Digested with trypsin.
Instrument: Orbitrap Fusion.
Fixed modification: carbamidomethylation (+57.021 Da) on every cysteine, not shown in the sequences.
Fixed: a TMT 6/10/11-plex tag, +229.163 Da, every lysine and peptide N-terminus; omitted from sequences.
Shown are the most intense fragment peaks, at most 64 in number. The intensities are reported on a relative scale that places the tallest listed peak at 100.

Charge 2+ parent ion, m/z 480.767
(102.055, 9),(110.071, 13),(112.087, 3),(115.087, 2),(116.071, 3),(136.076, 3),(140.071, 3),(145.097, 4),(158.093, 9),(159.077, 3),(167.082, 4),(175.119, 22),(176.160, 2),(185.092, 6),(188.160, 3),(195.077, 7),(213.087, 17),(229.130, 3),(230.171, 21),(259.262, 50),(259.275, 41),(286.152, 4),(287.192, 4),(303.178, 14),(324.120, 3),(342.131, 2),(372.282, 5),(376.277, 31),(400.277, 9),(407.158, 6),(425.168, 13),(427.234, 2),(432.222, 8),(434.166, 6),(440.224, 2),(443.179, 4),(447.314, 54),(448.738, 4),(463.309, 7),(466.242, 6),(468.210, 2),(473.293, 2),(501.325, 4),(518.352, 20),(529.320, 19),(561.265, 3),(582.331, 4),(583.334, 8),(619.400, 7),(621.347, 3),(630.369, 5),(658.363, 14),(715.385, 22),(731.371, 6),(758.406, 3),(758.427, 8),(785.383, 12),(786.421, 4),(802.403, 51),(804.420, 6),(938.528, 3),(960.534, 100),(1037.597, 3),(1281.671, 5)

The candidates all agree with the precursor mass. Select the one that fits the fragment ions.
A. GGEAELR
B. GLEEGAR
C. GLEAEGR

(B)

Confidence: confident, 99%
Fragment annotation: {"102.055": "E immonium", "112.087": "R-NH3 immonium", "158.093": "y1-NH3+", "175.119": "y1+", "229.130": "y2-NH3+", "230.171": "cleaved tag", "286.152": "y3-NH3+", "287.192": "b1+", "303.178": "y3+", "372.282": "a2+", "400.277": "b2+", "432.222": "y4+", "501.325": "a3+", "529.320": "b3+", "561.265": "y5+", "630.369": "a4+", "658.363": "b4+", "715.385": "b5+", "758.427": "a6+", "786.421": "b6+", "960.534": "prec+"}